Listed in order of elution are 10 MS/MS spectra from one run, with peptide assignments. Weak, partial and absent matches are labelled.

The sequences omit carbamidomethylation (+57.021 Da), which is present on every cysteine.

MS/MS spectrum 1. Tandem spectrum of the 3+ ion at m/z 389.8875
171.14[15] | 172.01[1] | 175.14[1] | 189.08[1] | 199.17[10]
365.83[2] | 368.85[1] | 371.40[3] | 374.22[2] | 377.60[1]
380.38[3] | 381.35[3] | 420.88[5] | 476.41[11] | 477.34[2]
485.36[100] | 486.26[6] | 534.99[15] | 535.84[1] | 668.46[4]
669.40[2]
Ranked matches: {"VVEVLSHQTR": 0.99}
Explained peaks:
371.40 → y6 2+
420.88 → y7 2+
485.36 → y8 2+
534.99 → y9 2+
199.17 → b2
476.41 → y8-H2O 2+
171.14 → a2

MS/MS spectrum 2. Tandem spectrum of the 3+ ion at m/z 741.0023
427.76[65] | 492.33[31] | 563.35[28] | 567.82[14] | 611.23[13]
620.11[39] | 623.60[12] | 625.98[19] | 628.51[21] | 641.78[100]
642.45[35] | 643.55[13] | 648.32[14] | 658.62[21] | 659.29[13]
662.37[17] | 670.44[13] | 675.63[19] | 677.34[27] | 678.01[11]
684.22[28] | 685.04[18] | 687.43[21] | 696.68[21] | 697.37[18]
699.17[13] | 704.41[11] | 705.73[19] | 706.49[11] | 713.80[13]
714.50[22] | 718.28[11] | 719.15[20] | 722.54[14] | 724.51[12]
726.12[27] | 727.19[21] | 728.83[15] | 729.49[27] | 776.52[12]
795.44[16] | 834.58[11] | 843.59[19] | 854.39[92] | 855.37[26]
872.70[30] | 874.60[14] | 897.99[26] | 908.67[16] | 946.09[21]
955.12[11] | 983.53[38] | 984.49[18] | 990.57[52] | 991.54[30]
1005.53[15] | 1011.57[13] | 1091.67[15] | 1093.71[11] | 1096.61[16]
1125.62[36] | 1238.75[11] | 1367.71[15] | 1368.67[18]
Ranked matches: {"YFQGDSTINVIEPCSYDGR": 0.60}
Explained peaks:
854.39 → y7
427.76 → y7 2+
983.53 → y8
1096.61 → y9
611.23 → b5
1125.62 → b10
563.35 → b10 2+
1238.75 → b11
620.11 → b11 2+
1367.71 → b12
675.63 → b12-H2O 2+
492.33 → y8 2+ or y4-H2O
855.37 → y7 isotope
984.49 → y8 isotope

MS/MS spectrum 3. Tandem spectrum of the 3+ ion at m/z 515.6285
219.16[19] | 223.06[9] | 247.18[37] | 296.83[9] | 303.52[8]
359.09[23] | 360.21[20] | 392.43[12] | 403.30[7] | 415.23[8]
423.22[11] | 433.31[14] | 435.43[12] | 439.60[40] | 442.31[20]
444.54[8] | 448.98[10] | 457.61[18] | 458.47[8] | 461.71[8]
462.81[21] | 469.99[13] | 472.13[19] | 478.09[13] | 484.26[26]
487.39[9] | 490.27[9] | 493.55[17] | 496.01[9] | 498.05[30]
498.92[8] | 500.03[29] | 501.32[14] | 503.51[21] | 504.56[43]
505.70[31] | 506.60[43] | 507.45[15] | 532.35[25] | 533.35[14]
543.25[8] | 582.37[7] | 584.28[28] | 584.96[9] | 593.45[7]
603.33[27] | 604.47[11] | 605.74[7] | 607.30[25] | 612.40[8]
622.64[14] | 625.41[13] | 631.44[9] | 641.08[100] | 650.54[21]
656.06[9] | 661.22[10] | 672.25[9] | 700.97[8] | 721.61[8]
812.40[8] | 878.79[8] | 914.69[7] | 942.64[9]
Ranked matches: {"VFLGTLPTLAVEER": 0.99}
Explained peaks:
433.31 → y3
532.35 → y4
603.33 → y5
593.45 → y11 2+
247.18 → b2
631.44 → b6
942.64 → b9
472.13 → b9 2+
641.08 → y12-H2O 2+
612.40 → b12-H2O 2+
219.16 → a2
415.23 → b8 2+ or y3-H2O
604.47 → y5 isotope

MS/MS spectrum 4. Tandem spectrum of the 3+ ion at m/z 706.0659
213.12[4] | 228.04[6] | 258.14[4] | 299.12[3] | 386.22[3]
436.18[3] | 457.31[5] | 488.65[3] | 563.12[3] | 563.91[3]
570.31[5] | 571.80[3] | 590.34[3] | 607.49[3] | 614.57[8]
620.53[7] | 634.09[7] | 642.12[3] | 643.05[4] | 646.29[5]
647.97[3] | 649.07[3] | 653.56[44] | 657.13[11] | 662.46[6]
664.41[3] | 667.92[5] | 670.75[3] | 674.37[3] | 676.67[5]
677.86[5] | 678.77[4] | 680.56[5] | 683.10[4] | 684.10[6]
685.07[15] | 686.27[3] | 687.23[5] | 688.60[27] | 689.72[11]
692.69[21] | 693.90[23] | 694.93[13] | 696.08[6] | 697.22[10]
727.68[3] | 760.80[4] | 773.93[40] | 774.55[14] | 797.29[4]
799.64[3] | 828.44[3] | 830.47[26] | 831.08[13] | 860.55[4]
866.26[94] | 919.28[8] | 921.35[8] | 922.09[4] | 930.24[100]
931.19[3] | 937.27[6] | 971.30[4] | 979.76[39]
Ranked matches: {"SAVQALYAVALWVPDGVTKK": 0.90}
Explained peaks:
607.49 → y11 2+
657.13 → y12 2+
692.69 → y13 2+
773.93 → y14 2+
830.47 → y15 2+
866.26 → y16 2+
930.24 → y17 2+
979.76 → y18 2+
653.56 → y18 3+
386.22 → b4
570.31 → b6

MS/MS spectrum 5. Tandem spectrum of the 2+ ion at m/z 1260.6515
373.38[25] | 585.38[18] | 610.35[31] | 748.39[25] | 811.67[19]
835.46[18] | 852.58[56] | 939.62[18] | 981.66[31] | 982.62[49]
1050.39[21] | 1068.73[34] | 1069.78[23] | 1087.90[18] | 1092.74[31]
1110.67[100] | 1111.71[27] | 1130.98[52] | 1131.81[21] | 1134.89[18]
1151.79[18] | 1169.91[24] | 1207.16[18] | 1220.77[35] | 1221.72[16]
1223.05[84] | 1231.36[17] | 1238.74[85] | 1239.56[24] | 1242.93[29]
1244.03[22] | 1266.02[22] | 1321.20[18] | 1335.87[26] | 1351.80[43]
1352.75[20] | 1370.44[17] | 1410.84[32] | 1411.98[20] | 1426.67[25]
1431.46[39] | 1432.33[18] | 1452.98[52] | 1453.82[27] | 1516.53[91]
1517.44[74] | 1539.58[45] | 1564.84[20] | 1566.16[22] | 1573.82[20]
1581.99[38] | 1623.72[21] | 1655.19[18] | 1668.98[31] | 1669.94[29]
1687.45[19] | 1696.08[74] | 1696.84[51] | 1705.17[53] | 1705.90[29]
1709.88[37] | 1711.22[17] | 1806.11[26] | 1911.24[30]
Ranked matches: {"LAATEVLLQETLQEENQFATSGK": 0.90}
Explained peaks:
610.35 → y6
852.58 → y8
981.66 → y9
1110.67 → y10
1238.74 → y11
1351.80 → y12
1452.98 → y13
1581.99 → y14
1709.88 → y15
585.38 → b6
811.67 → b8
939.62 → b9
1068.73 → b10
1169.91 → b11
1410.84 → b13
1668.98 → b15
1911.24 → b17
835.46 → y8-NH3
1564.84 → y14-NH3
1806.11 → y16-NH3
1151.79 → b11-H2O
1069.78 → b10 isotope
1111.71 → y10 isotope
1239.56 → y11 isotope
1352.75 → y12 isotope
1411.98 → b13 isotope
1453.82 → y13 isotope
1669.94 → b15 isotope

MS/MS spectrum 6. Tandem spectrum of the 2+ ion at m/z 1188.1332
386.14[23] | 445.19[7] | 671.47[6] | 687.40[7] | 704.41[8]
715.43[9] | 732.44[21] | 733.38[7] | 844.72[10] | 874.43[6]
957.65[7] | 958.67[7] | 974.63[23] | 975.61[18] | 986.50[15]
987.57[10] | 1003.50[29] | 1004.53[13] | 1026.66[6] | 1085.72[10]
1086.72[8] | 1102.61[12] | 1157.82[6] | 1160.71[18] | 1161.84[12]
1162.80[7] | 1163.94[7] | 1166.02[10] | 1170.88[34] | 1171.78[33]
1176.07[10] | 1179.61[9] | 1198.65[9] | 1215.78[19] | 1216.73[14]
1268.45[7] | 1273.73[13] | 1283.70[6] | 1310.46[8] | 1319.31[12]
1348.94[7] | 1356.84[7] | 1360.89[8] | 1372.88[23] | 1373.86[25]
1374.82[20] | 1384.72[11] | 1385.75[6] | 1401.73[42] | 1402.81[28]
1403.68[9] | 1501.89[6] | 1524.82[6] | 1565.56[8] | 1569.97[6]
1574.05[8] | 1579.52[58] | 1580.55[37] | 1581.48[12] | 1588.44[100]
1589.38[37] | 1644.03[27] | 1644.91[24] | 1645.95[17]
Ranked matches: {"RQFGNEAAEVIWPYALLLER": 0.90}
Explained peaks:
974.63 → y8
1160.71 → y9
1273.73 → y10
1372.88 → y11
1501.89 → y12
1644.03 → y14
732.44 → b6
874.43 → b8
1003.50 → b9
1102.61 → b10
1215.78 → b11
1401.73 → b12
957.65 → y8-NH3
715.43 → b6-NH3
986.50 → b9-NH3
1198.65 → b11-NH3
1384.72 → b12-NH3
704.41 → a6
733.38 → b6 isotope
975.61 → y8 isotope
987.57 → b9-NH3 isotope
1004.53 → b9 isotope
1161.84 → y9 isotope
1216.73 → b11 isotope
1385.75 → b12-NH3 isotope
1402.81 → b12 isotope
1644.91 → y14 isotope

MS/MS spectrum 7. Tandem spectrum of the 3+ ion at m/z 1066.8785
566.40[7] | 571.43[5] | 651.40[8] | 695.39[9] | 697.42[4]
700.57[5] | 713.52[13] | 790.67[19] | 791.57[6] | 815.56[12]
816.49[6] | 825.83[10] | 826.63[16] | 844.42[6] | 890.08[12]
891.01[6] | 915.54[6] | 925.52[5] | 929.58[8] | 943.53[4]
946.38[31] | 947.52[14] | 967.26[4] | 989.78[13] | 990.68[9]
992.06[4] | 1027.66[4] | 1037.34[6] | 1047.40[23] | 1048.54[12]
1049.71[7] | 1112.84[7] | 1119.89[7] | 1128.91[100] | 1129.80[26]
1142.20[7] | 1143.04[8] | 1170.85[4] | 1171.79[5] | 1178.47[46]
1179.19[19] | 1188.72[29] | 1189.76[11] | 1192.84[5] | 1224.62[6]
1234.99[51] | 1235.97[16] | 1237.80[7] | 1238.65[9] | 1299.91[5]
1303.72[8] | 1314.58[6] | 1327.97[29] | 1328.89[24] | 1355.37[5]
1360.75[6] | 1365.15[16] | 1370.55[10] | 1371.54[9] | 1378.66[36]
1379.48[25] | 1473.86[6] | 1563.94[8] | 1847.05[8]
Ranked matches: {"EAGWTWLVYDAQQAGERPLLVVNMPAQR": 0.99}
Explained peaks:
815.56 → y7
1027.66 → y9
1237.80 → y11
697.42 → y12 2+
790.67 → y14 2+
825.83 → y15 2+
890.08 → y16 2+
989.78 → y18 2+
1047.40 → y19 2+
1128.91 → y20 2+
1178.47 → y21 2+
1234.99 → y22 2+
1327.97 → y23 2+
1378.66 → y24 2+
844.42 → b7
943.53 → b8
1143.04 → b20 2+
1192.84 → b21 2+
1365.15 → b24 2+
925.52 → b8-H2O
915.54 → a8
816.49 → y7 isotope

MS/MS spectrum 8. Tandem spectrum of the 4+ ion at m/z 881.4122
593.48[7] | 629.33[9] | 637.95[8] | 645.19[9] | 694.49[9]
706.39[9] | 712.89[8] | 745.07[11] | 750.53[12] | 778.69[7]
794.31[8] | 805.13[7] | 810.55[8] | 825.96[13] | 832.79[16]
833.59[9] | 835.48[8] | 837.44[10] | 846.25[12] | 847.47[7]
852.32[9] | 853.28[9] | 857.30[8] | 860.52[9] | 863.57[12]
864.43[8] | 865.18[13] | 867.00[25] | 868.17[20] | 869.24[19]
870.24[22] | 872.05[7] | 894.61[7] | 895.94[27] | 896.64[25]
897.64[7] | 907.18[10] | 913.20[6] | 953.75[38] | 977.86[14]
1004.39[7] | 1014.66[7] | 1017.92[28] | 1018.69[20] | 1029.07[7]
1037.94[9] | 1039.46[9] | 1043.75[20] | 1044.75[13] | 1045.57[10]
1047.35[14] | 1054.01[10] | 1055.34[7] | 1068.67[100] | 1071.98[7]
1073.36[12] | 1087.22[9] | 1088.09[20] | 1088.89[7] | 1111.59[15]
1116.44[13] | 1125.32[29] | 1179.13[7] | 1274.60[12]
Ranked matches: {"QGTFDEAFTNYITEDPVTNDIFVDERNPFK": 0.90}
Explained peaks:
895.94 → y15 2+
953.75 → y16 2+
1017.92 → y17 2+
1068.67 → y18 2+
712.89 → y18 3+
1125.32 → y19 2+
1111.59 → b10
1274.60 → b11
867.00 → b15 2+

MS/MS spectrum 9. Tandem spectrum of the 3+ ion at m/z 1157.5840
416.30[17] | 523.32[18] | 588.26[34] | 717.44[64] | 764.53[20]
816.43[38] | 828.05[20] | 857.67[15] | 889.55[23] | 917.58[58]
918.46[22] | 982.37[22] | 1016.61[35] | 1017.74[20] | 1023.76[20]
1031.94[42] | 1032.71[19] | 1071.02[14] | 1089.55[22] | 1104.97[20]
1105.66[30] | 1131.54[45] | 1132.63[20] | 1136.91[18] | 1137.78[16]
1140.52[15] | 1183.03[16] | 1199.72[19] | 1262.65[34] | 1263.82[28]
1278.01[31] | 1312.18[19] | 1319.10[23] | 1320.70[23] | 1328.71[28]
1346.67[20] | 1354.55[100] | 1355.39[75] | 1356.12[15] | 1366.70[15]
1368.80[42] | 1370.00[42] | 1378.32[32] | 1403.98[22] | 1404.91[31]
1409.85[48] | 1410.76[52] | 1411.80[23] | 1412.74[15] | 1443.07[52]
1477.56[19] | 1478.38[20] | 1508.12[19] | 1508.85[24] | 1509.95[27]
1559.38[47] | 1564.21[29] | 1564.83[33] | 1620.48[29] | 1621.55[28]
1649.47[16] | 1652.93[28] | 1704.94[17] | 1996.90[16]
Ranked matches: {"ILQYFVPYERDEVNPVVFMDVTVEGDALGR": 0.99}
Explained peaks:
416.30 → y4
588.26 → y6
717.44 → y7
816.43 → y8
917.58 → y9
1016.61 → y10
1131.54 → y11
1262.65 → y12
1409.85 → y13
1508.85 → y14
1704.94 → y16
1354.55 → y24 2+
1403.98 → y25 2+
1477.56 → y26 2+
764.53 → b6
1652.93 → b13
982.37 → b16 2+
1031.94 → b17 2+
1104.97 → b18 2+
1278.01 → b21 2+
1564.21 → b27 2+
1620.48 → b28 2+
1368.80 → b23-H2O 2+
918.46 → y9 isotope
1017.74 → y10 isotope
1132.63 → y11 isotope
1263.82 → y12 isotope
1410.76 → y13 isotope
1509.95 → y14 isotope

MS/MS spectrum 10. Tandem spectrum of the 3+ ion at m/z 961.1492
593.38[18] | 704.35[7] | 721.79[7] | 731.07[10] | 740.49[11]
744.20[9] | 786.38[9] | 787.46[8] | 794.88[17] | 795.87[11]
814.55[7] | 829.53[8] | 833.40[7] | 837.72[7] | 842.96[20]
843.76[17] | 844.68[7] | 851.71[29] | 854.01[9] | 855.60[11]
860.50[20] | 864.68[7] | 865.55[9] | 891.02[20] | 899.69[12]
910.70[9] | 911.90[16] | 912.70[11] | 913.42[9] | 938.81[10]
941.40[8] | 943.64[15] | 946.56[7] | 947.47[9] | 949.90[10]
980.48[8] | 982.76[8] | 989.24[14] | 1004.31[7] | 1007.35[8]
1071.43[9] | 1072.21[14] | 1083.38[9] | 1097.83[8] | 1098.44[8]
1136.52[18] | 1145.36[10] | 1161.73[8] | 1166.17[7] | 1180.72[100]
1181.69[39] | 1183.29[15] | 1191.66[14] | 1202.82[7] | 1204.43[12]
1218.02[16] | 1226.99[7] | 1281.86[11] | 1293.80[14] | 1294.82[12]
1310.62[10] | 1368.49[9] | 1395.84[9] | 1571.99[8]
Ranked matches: {"RAENYLQSQGFFFLPTLEFPWYK": 0.99}
Explained peaks:
593.38 → y4
740.49 → y5
1180.72 → y9
1293.80 → y10
1004.31 → y16 2+
851.71 → b14 2+
1007.35 → b17 2+
1145.36 → b19 2+
1368.49 → b22 2+
891.02 → b15-H2O 2+
794.88 → b13 2+ or y12 2+
1181.69 → y9 isotope
1294.82 → y10 isotope

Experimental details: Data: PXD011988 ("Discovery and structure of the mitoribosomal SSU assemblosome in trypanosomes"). The sample is from Trypanosoma brucei brucei TREU927. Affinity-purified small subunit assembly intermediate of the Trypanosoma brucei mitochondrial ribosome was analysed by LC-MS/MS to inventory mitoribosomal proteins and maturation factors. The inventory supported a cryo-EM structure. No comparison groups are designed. The sample: strain: TREU927; material: affinity-purified mitoribosomal small subunit assembly intermediate. Protein cleavage by trypsin. Spectra from LTQ Orbitrap Elite. Fragment m/z values are accurate only to about 0.5.